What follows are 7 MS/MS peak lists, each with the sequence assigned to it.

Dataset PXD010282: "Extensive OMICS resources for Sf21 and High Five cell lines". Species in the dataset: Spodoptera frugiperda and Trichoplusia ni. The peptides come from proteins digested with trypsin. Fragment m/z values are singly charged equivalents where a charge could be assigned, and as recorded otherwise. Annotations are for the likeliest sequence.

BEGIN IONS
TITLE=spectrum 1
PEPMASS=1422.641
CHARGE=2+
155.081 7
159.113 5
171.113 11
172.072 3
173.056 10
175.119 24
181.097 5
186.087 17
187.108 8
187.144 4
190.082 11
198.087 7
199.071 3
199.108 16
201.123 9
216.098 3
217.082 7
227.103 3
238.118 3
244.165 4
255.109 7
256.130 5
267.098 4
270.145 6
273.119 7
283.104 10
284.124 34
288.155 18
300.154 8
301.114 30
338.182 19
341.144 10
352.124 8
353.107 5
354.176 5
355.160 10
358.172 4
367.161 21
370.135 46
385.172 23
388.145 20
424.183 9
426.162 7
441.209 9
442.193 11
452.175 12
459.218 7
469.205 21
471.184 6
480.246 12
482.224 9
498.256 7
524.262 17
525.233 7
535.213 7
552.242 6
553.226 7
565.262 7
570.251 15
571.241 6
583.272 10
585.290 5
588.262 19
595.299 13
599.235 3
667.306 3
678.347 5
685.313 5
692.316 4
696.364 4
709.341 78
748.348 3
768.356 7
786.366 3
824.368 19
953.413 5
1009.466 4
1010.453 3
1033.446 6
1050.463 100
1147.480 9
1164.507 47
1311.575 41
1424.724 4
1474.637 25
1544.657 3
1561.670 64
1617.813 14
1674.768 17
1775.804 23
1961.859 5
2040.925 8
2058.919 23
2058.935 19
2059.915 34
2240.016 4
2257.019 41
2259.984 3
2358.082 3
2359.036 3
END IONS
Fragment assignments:
m/z 155.081: int PG
m/z 159.113: int SV-CO
m/z 171.113: int TP-CO
m/z 173.056: b2
m/z 175.119: y1
m/z 181.097: int TP-H2O
m/z 186.087: int GQ
m/z 187.108: int SV
m/z 198.087: int QS-H2O
m/z 199.108: int TP
m/z 201.123: int VT
m/z 216.098: int QS
m/z 227.103: int PE
m/z 238.118: int TPG-H2O
m/z 256.130: int TPG
m/z 270.145: int SVT-H2O
m/z 273.119: a3
m/z 283.104: b3-H2O
m/z 284.124: int PGE
m/z 288.155: int SVT
m/z 300.154: int TPT
m/z 301.114: b3
m/z 338.182: y2
m/z 341.144: int NPE
m/z 370.135: b4-H2O
m/z 385.172: int TPGE
m/z 388.145: b4
m/z 469.205: b5-H2O
m/z 482.224: int PTPGE
m/z 498.256: int PGETI
m/z 524.262: y3
m/z 570.251: b6-H2O
m/z 571.241: b6-NH3
m/z 583.272: int PTPGET
m/z 585.290: int PGETIS
m/z 588.262: b6
m/z 595.299: y4
m/z 667.306: b7-H2O
m/z 685.313: b7
m/z 692.316: y5-NH3
m/z 709.341: y5
m/z 768.356: b8-H2O
m/z 786.366: b8
m/z 824.368: y6
m/z 953.413: y7
m/z 1033.446: y8-NH3
m/z 1050.463: y8
m/z 1147.480: y9-NH3
m/z 1164.507: y9
m/z 1311.575: y10
m/z 1474.637: y11
m/z 1544.657: y12-NH3
m/z 1561.670: y12
m/z 1674.768: y13
m/z 1775.804: y14
m/z 1961.859: y16
m/z 2040.925: y17-H2O
m/z 2058.919: y17
m/z 2059.915: y17 isotope
m/z 2257.019: y19
m/z 2358.082: y20
Plausible peptides:
1) DGQSVTPTPGETISYFNPEDNAWYR (0.99)

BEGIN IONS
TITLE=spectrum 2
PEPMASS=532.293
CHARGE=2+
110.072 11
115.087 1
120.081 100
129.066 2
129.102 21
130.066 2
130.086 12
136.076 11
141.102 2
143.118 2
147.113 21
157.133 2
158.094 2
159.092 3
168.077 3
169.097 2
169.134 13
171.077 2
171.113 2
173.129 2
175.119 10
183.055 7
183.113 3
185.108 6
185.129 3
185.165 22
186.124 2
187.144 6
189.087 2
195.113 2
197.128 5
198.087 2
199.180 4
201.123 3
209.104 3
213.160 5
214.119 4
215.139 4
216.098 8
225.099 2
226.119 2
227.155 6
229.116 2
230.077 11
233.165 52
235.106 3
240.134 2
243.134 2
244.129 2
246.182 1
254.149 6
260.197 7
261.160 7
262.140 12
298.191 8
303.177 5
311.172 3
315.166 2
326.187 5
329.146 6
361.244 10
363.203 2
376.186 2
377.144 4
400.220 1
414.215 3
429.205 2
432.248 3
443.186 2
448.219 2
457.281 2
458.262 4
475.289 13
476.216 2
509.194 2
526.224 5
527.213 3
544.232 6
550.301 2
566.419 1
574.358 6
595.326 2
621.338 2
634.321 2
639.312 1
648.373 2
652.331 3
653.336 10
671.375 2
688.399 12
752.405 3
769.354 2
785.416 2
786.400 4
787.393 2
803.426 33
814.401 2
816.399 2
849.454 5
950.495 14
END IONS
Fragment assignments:
m/z 120.081: imm(F)
m/z 129.102: y1-H2O
m/z 130.086: y1-NH3
m/z 147.113: y1
m/z 186.124: int NV-CO
m/z 187.144: int TL-CO
m/z 197.128: int TL-H2O
m/z 198.087: int NT-H2O
m/z 214.119: int NV
m/z 215.139: int TL
m/z 216.098: int NT
m/z 230.077: int DN
m/z 233.165: a2
m/z 260.197: y2
m/z 261.160: b2
m/z 315.166: int VNT
m/z 329.146: int DNV
m/z 361.244: y3
m/z 376.186: b3
m/z 377.144: int FDN
m/z 443.186: int DNVN
m/z 457.281: y4-H2O
m/z 458.262: y4-NH3
m/z 475.289: y4
m/z 476.216: int FDNV
m/z 574.358: y5
m/z 671.375: y6-NH3
m/z 688.399: y6
m/z 785.416: y7-H2O
m/z 786.400: y7-NH3
m/z 803.426: y7
m/z 950.495: y8
Plausible peptides:
1) LFDNVNTLK (0.99)

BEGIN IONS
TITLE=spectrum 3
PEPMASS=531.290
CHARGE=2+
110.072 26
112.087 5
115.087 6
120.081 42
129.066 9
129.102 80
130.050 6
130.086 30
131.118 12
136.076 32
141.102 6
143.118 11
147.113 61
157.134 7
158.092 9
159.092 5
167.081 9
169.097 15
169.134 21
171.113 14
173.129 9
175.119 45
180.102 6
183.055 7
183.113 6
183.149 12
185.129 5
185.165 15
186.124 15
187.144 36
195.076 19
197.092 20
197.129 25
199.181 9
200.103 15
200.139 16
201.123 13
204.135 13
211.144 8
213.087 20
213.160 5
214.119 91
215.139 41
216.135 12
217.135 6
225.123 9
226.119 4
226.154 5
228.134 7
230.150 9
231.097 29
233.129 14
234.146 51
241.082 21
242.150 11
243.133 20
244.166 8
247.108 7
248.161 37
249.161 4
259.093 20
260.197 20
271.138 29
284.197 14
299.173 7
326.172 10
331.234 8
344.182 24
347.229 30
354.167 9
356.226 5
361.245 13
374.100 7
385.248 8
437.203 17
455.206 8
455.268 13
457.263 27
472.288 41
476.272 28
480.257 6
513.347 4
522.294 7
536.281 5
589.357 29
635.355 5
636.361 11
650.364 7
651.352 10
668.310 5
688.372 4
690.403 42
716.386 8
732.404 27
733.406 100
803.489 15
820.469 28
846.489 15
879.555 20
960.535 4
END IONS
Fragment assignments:
m/z 129.102: y1-H2O
m/z 130.086: y1-NH3
m/z 147.113: y1
m/z 216.135: y2-H2O
m/z 231.097: a2
m/z 234.146: y2
m/z 241.082: b2-H2O
m/z 259.093: b2
m/z 344.182: a3
m/z 347.229: y3
m/z 354.167: b3-H2O
m/z 457.263: int ELTL
m/z 476.272: y4
m/z 589.357: y5
m/z 690.403: y6
m/z 803.489: y7
Plausible peptides:
1) EELTLEISK (0.99)

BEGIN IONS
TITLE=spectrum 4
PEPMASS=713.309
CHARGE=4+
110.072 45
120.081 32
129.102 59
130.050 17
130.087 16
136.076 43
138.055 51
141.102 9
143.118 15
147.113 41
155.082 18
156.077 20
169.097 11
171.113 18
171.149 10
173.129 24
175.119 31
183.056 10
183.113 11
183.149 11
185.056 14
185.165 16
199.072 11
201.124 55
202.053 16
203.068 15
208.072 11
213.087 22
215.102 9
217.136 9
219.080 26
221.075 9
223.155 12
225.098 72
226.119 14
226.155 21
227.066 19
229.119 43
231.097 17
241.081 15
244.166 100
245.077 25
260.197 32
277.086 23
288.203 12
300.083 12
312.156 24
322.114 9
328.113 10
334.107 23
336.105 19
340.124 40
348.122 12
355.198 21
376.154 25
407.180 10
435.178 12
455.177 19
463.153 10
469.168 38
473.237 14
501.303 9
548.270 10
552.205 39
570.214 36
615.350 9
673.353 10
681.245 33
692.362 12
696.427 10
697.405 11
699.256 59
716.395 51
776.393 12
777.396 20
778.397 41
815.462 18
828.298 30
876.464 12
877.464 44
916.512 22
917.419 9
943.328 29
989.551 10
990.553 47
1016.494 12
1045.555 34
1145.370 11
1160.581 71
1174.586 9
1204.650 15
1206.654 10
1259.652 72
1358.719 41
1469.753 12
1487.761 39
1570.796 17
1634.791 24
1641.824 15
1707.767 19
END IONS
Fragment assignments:
m/z 110.072: imm(H)
m/z 129.102: y1-H2O
m/z 130.087: y1-NH3
m/z 147.113: y1
m/z 173.129: int TV-CO
m/z 183.113: int TV-H2O
m/z 185.056: int DS-H2O
m/z 201.124: int TV
m/z 203.068: int DS
m/z 213.087: int ET-H2O
m/z 215.102: int VD
m/z 219.080: int AM[+15.9949]
m/z 225.098: b2
m/z 226.155: y2-H2O
m/z 227.066: int DE-H2O
m/z 229.119: int EV
m/z 231.097: int ET
m/z 244.166: y2
m/z 245.077: int DE
m/z 277.086: int M[+15.9949]E
m/z 322.114: b3-H2O
m/z 334.107: int DAM[+15.9949]
m/z 340.124: b3
m/z 348.122: int AM[+15.9949]E
m/z 355.198: y3-H2O
m/z 376.154: int M[+15.9949]EV
m/z 463.153: int DAM[+15.9949]E
m/z 469.168: b4
m/z 473.237: int TNKE
m/z 501.303: y4
m/z 552.205: b5-H2O
m/z 570.214: b5
m/z 615.350: y5
m/z 681.245: b6-H2O
m/z 699.256: b6
m/z 716.395: y6
m/z 815.462: y7
m/z 828.298: b7
m/z 916.512: y8
m/z 943.328: b8
m/z 1045.555: y9
m/z 1160.581: y10
m/z 1259.652: y11
m/z 1358.719: y12
m/z 1469.753: y13-H2O
m/z 1487.761: y13
m/z 1570.796: y14-CH4SO
m/z 1634.791: y14
m/z 1641.824: y15-CH4SO
Plausible peptides:
1) SHDETEEDSDAM[+15.9949]EVVDETVTNKEPK (0.99)

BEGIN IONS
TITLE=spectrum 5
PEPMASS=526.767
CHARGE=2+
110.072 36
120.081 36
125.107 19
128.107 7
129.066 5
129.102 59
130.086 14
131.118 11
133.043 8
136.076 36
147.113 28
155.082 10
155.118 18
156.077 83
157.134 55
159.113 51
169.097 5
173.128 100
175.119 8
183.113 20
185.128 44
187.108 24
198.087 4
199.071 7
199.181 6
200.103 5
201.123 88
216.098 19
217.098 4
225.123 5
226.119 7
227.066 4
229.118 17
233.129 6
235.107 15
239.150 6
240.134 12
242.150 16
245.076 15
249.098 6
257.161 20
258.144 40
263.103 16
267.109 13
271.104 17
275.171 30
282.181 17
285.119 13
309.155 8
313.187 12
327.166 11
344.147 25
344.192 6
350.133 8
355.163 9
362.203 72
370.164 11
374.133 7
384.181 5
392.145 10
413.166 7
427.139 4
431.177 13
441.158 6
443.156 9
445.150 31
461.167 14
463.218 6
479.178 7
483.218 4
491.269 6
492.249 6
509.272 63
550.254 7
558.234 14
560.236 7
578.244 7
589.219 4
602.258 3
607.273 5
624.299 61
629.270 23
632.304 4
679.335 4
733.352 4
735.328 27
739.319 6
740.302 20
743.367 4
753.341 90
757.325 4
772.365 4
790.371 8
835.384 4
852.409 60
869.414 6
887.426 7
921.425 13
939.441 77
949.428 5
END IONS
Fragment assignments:
m/z 120.081: imm(F)
m/z 129.102: y1-H2O
m/z 130.086: y1-NH3
m/z 147.113: y1
m/z 159.113: int SV-CO
m/z 169.097: int SV-H2O
m/z 173.128: a2
m/z 183.113: b2-H2O
m/z 187.108: int SV
m/z 198.087: int SQ-H2O
m/z 201.123: b2
m/z 216.098: int SQ
m/z 217.098: int FS-H2O
m/z 227.066: int ED-H2O
m/z 229.118: int VE
m/z 235.107: int FS
m/z 245.076: int ED
m/z 257.161: y2-H2O
m/z 258.144: y2-NH3
m/z 263.103: int DF
m/z 275.171: y2
m/z 282.181: b3-H2O
m/z 344.147: int VED
m/z 344.192: y3-H2O
m/z 350.133: int DFS
m/z 362.203: y3
m/z 374.133: int EDF-H2O
m/z 392.145: int EDF
m/z 431.177: int SVED
m/z 479.178: int EDFS
m/z 492.249: y4-NH3
m/z 509.272: y4
m/z 607.273: y5-NH3
m/z 624.299: y5
m/z 735.328: y6-H2O
m/z 753.341: y6
m/z 835.384: y7-NH3
m/z 852.409: y7
m/z 921.425: y8-H2O
m/z 939.441: y8
Plausible peptides:
1) LSVEDFSQK (0.99)

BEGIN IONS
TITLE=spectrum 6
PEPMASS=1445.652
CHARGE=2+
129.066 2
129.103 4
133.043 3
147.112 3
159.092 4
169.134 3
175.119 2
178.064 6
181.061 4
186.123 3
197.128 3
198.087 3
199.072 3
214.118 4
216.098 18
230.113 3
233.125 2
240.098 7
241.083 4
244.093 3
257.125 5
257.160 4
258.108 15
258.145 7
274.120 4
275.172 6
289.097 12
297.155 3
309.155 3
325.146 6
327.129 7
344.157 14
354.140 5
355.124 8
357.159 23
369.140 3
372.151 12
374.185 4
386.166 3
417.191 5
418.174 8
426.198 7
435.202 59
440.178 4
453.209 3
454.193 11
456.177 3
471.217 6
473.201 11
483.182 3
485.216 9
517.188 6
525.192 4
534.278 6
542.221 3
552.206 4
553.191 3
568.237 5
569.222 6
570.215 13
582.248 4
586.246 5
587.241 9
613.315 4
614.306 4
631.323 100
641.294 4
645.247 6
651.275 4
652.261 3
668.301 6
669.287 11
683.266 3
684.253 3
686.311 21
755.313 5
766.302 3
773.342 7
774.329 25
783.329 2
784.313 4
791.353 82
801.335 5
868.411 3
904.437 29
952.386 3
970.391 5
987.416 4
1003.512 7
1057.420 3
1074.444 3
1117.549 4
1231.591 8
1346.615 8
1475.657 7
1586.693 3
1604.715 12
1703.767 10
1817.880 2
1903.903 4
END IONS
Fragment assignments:
m/z 129.103: y1-H2O
m/z 133.043: imm(C(cam))
m/z 147.112: y1
m/z 159.092: imm(W)
m/z 169.134: int PV-CO
m/z 186.123: int NV-CO
m/z 197.128: int PV
m/z 198.087: b2-H2O
m/z 199.072: b2-NH3
m/z 214.118: int NV
m/z 216.098: b2
m/z 230.113: int QE-CO
m/z 240.098: int QE-H2O
m/z 244.093: int EN
m/z 257.125: int QQ
m/z 257.160: y2-H2O
m/z 258.108: int QE
m/z 258.145: y2-NH3
m/z 274.120: int WS
m/z 275.172: y2
m/z 289.097: int C[+57.0215]Q
m/z 327.129: b3-NH3
m/z 344.157: b3
m/z 354.140: int QEN-H2O
m/z 357.159: int C[+57.0215]PV
m/z 372.151: int QEN
m/z 386.166: int QQE
m/z 417.191: y3-H2O
m/z 418.174: y3-NH3
m/z 435.202: y3
m/z 456.177: b4-NH3
m/z 471.217: int QENV
m/z 473.201: b4
m/z 485.216: int PVC[+57.0215]Q
m/z 517.188: int C[+57.0215]PVC[+57.0215]
m/z 534.278: y4
m/z 569.222: b5-H2O
m/z 570.215: b5-NH3
m/z 587.241: b5
m/z 614.306: y5-NH3
m/z 631.323: y5
m/z 668.301: b6-H2O
m/z 669.287: b6-NH3
m/z 686.311: b6
m/z 773.342: a7
m/z 774.329: y6-NH3
m/z 783.329: b7-H2O
m/z 784.313: b7-NH3
m/z 791.353: y6
m/z 801.335: b7
m/z 904.437: y7
m/z 970.391: b8-NH3
m/z 987.416: b8
m/z 1003.512: y8
m/z 1057.420: b9-NH3
m/z 1074.444: b9
m/z 1117.549: y9
m/z 1231.591: y10
m/z 1346.615: y11
m/z 1475.657: y12
m/z 1586.693: y13-H2O
m/z 1604.715: y13
m/z 1703.767: y14
m/z 1903.903: y16
Plausible peptides:
1) SQQENVDWSLVEEDNNVIC[+57.0215]PVC[+57.0215]QK (0.99)

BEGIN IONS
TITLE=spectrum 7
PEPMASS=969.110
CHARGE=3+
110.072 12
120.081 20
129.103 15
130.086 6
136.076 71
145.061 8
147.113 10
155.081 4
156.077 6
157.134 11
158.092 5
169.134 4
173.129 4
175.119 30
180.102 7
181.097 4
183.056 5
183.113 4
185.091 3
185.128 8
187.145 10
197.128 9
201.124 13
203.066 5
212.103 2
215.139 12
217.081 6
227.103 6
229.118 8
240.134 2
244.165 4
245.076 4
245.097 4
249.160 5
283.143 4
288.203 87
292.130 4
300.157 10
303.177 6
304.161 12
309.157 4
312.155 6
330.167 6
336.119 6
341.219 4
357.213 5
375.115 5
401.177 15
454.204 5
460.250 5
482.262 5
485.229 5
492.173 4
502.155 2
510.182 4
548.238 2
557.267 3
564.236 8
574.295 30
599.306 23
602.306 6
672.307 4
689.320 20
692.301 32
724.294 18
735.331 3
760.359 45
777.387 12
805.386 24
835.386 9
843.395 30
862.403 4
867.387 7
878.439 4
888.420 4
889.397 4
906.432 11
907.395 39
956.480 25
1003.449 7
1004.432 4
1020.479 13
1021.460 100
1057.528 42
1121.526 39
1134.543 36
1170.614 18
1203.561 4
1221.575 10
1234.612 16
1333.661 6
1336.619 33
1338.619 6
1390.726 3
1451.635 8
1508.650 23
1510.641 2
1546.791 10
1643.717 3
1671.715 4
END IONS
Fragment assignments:
m/z 136.076: imm(Y)
m/z 158.092: y1-NH3
m/z 173.129: int IS-CO
m/z 175.119: y1
m/z 183.113: int IS-H2O
m/z 187.145: int LT-CO
m/z 197.128: int LT-H2O
m/z 201.124: int IS
m/z 203.066: int SD
m/z 215.139: int LT
m/z 217.081: int TD
m/z 229.118: int DI
m/z 245.076: int ED
m/z 288.203: y2
m/z 292.130: int YQ
m/z 312.155: int LTD-H2O
m/z 330.167: int LTD
m/z 336.119: int DGY
m/z 375.115: int SDDG
m/z 401.177: b3
m/z 454.204: y8++
m/z 460.250: y4
m/z 557.267: y5-NH3
m/z 564.236: b4
m/z 574.295: y5
m/z 689.320: y6
m/z 692.301: b5
m/z 760.359: y7
m/z 777.387: a6
m/z 805.386: b6
m/z 843.395: y8-CH4SO
m/z 878.439: a7
m/z 888.420: b7-H2O
m/z 906.432: b7
m/z 907.395: y8
m/z 956.480: y9-CH4SO
m/z 1003.449: b8-H2O
m/z 1004.432: b8-NH3
m/z 1020.479: y9
m/z 1021.460: b8
m/z 1057.528: y10-CH4SO
m/z 1121.526: y10
m/z 1134.543: b9
m/z 1170.614: y11-CH4SO
m/z 1203.561: b10-H2O
m/z 1221.575: b10
m/z 1234.612: y11
m/z 1451.635: b12
m/z 1508.650: b13
m/z 1643.717: a14
m/z 1671.715: b14
Plausible peptides:
1) REDYQLTDISDDGYLTLM[+15.9949]ADNGDLR (0.99)